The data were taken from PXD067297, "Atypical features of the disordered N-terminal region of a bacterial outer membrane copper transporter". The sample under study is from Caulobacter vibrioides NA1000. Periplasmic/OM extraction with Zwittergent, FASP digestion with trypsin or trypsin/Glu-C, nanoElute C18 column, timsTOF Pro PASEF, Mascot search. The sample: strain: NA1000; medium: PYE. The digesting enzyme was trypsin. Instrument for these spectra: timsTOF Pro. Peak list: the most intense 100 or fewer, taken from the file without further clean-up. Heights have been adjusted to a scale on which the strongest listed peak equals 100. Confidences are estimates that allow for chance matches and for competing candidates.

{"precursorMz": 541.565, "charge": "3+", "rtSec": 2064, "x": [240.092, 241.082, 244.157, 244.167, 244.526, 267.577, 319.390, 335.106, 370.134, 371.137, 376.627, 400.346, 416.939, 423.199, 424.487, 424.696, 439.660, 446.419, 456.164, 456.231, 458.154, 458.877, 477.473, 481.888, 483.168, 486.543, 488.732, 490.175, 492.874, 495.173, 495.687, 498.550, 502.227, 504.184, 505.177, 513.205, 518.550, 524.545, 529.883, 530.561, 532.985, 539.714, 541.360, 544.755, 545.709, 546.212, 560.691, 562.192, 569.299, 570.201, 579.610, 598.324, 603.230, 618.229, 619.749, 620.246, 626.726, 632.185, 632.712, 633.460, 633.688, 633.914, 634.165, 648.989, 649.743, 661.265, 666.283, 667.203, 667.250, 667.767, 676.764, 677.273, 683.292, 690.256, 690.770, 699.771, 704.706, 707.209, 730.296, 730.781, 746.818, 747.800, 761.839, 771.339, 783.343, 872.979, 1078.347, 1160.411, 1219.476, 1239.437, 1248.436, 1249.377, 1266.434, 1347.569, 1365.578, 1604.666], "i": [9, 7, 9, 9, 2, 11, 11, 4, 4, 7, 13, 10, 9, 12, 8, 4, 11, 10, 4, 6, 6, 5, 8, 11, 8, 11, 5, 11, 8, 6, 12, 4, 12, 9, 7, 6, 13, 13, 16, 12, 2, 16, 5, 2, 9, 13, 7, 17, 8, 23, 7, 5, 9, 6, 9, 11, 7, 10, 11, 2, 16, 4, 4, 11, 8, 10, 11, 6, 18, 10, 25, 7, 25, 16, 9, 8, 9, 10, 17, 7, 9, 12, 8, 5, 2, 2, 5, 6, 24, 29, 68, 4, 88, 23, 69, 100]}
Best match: none found
Precursor neutral mass: 1621.673 Da